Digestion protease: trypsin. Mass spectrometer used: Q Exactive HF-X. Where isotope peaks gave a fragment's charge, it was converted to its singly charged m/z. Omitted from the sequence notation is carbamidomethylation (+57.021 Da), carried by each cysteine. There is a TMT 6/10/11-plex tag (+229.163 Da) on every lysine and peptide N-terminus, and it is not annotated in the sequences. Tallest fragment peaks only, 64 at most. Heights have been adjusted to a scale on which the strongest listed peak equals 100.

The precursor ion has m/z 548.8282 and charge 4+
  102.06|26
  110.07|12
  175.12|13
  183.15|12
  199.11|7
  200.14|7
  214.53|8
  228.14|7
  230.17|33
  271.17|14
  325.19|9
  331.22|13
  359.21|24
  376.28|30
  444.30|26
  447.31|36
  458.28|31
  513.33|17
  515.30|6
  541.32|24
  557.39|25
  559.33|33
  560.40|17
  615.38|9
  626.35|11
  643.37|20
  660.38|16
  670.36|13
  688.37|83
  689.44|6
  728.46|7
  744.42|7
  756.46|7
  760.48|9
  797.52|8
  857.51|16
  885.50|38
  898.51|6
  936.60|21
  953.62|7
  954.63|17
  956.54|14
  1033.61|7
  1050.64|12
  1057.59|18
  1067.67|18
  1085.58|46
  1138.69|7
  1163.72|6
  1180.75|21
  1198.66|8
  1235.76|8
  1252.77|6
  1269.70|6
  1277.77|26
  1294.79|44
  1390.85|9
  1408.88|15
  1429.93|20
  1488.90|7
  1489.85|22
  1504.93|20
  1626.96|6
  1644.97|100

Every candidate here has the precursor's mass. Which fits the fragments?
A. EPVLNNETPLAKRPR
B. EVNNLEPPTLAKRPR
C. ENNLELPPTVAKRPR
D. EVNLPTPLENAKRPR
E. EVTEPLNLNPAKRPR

E
Matched b and y fragment ions: 2 for A, 3 for B, 2 for C, 3 for D and 11 for E.

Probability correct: 99%
Fragment assignments:
ion	m/z
y1	175.12
y6	953.62
y7	1067.67
y8	1180.75
y9	1294.79
y11	1504.93
b1	359.21
b2	458.28
b3	559.33
b4	688.37
b6	898.51
y6-NH3	936.60
y7-NH3	1050.64
y8-NH3	1163.72
y9-NH3	1277.77
y10-NH3	1390.85
b3-H2O	541.32
b4-H2O	670.36
a1	331.22
a4	660.38
internal PLN	325.19
imm E	102.06
cleaved tag	230.17